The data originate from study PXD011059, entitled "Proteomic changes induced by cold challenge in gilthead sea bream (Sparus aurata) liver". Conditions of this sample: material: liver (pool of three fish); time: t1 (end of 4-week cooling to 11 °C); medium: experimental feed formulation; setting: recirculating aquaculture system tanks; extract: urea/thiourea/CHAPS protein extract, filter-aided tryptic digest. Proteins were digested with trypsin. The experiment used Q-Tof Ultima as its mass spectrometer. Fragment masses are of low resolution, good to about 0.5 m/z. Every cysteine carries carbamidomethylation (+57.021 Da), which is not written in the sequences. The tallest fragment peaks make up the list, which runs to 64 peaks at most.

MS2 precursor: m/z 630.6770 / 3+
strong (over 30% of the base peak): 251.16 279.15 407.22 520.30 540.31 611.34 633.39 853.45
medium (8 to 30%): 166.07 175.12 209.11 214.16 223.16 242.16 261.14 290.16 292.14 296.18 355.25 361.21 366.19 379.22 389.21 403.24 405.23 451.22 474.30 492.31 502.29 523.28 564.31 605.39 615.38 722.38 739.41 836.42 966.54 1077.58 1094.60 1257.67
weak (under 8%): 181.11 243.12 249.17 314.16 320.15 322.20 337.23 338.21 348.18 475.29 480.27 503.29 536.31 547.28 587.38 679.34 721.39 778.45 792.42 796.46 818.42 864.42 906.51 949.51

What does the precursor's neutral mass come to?
Evaluating 3 × (m/z − 1.00728) gives 1889.009 Da.

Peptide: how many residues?
15 residues long.

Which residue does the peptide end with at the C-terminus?
Arginine, symbol R.

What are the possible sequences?
1) [Dimethyl]-HLQIIYQINQAHLDR (confidence 90%)

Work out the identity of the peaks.
166.07 b1 | 175.12 y1 | 251.16 a2 | 261.14 b2-H2O or b4 2+ | 279.15 b2 | 290.16 y2 | 379.22 a3 | 389.21 b3-H2O | 403.24 y3 | 407.22 b3 | 492.31 a4 | 502.29 b4-H2O | 520.30 b4 | 523.28 y4-NH3 | 540.31 y4 | 605.39 a5 | 611.34 y5 | 615.38 b5-H2O | 633.39 b5 | 721.39 y6-H2O | 722.38 y6-NH3 | 739.41 y6 | 778.45 b6-H2O | 796.46 b6 | 836.42 y7-NH3 | 853.45 y7 | 906.51 b7-H2O | 949.51 y8-NH3 | 966.54 y8 | 1077.58 y9-NH3 | 1094.60 y9 | 1257.67 y10

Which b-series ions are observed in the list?
b1, b2, b3, b4, b5 and b6.

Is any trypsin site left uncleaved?
There are none.